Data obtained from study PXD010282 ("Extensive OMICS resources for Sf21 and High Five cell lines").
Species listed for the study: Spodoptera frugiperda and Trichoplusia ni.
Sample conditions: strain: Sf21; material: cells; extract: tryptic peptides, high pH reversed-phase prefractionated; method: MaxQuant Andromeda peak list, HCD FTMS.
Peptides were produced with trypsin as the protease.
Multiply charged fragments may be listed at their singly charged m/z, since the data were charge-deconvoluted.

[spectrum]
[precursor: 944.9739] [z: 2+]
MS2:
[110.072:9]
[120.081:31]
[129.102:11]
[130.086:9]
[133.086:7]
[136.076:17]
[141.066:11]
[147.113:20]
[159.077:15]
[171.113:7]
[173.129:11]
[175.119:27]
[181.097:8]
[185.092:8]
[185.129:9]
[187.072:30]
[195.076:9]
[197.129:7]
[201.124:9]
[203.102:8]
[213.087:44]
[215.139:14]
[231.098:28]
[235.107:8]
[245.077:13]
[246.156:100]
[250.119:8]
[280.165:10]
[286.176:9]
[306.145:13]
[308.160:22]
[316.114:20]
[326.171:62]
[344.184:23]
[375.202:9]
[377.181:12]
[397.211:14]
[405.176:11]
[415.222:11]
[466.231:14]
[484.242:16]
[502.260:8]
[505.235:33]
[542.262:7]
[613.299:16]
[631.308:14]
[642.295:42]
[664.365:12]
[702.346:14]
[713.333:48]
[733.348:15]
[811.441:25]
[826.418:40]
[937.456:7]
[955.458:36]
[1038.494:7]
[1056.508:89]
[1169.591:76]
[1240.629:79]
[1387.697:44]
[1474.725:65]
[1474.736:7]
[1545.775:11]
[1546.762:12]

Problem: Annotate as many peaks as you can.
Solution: y1 +R (175.119), y2 +A (246.156), y5 +GSD (505.235), y6 +H (642.295), y7 +A (713.333), y8 +I (826.418), y9 +E (955.458), y10 +T (1056.508), y11 +L (1169.591), y12 +A (1240.629), y13 +F (1387.697), y14 +S (1474.725), y15 +A (1545.775), b2 +ET (231.098), b3 +L (344.184), b4 +A (415.222), y9-H2O (937.456), y10-H2O (1038.494), b2-H2O (213.087), b3-H2O (326.171), b4-H2O (397.211), b5-H2O (484.242), b6-H2O (631.308), b7-H2O (702.346), a2 (203.102), internal AS-H2O (141.066), internal AS (159.077), internal LA (185.129), internal DA (187.072), internal TL-H2O (197.129), internal TL (215.139), internal SF (235.107), internal TLA (286.176), internal ASF (306.145), internal ASFA (377.181), H immonium (110.072), F immonium (120.081)

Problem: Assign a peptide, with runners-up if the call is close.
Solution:
1) ETLASFALTEIAHGSDAR, confident

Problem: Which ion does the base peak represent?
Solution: The peak at m/z 246.156 is assigned to y2, which represents the last 2 residues (AR), charge 1+.

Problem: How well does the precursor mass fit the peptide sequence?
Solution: The error is +0.3 ppm, given a calculated m/z of 944.9736.

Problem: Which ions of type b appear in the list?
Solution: b2, b3 and b4.